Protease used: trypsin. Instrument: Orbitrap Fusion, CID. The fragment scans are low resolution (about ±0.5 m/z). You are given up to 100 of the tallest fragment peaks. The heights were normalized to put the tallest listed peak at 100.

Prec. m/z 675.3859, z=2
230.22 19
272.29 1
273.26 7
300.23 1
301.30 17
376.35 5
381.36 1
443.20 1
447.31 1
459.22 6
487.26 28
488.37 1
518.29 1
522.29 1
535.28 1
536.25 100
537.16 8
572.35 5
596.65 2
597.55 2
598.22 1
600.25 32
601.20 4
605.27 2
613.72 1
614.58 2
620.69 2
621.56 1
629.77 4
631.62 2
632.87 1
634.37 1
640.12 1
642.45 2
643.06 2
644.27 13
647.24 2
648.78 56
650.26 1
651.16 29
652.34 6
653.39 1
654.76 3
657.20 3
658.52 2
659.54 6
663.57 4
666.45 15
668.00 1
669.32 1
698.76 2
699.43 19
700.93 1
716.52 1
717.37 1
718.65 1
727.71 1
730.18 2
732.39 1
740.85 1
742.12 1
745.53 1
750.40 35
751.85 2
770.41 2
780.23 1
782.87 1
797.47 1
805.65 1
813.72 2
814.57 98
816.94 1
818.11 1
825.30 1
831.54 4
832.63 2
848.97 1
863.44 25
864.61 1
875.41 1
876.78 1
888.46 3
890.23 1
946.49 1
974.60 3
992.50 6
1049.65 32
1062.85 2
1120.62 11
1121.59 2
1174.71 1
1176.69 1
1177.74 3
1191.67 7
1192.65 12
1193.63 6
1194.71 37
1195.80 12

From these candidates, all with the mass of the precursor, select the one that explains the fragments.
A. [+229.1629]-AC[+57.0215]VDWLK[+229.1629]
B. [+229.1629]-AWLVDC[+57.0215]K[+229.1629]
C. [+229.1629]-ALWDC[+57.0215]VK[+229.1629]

The answer is [+229.1629]-AWLVDC[+57.0215]K[+229.1629], option B. In terms of matched b and y ions, the counts are 4 for A, 12 for B and 7 for C.

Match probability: 0.99
Marked peaks: 273.26 (a1), 301.30 (b1), 376.35 (y1), 459.22 (a2), 487.26 (b2), 488.37 (b2 iso1), 536.25 (y2), 537.16 (y2 iso1), 572.35 (a3), 600.25 (b3), 601.20 (b3 iso1), 651.16 (y3), 652.34 (y3 iso1), 666.45 (precursor-H2O++), 699.43 (b4), 750.40 (y4), 814.57 (b5), 863.44 (y5), 864.61 (y5 iso1), 974.60 (b6), 1049.65 (y6)